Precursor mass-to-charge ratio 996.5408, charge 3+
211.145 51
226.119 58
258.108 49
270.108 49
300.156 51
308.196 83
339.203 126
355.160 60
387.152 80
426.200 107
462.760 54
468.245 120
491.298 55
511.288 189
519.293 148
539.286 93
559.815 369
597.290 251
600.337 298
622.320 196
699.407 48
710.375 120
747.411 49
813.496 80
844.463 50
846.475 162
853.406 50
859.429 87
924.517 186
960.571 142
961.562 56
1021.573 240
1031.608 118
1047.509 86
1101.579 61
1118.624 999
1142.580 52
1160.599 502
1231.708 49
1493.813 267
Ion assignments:
211.145  int(PL)
226.119  int(PQ)
258.108  int(QE)
308.196  int(PPL)
339.203  int(LPQ)
355.160  int(PQE)
387.152  int(QEE)
426.200  int(PQEA)
462.760  y8 2+
468.245  int(LPQE)
511.288  y9 2+
519.293  int(PPPQV)
539.286  int(PQEAI)
559.815  y10 2+
597.290  int(PLQEE)
600.337  y5
622.320  b6
699.407  y6
710.375  int(PLQEEL)
924.517  y8
1021.573  y9
1047.509  b10
1118.624  y10
1142.580  b11-H2O
1160.599  b11
1231.708  y11
Best hit: QADPPLPQEAIPLQEELPPPQVPVEQK
Est. probability: 90%
Alternative assignments: none in contention
Calculated monoisotopic mass: 2986.5652 Da; Share of listed intensity explained: 78%; Bond coverage: 9 of 26; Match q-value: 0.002; Source protein: Extracellular matrix protein 1 (ECM1, A0A384CHP2)

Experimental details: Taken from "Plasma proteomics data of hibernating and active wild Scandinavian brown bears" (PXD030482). Source organism: Ursus arctos arctos. Sample details: material: blood plasma (EDTA); extract: 50K MWCO filter permeate. Proteins were cut into peptides with trypsin. The peptide ions were fragmented by HCD; the mass spectrometer was Q Exactive HF.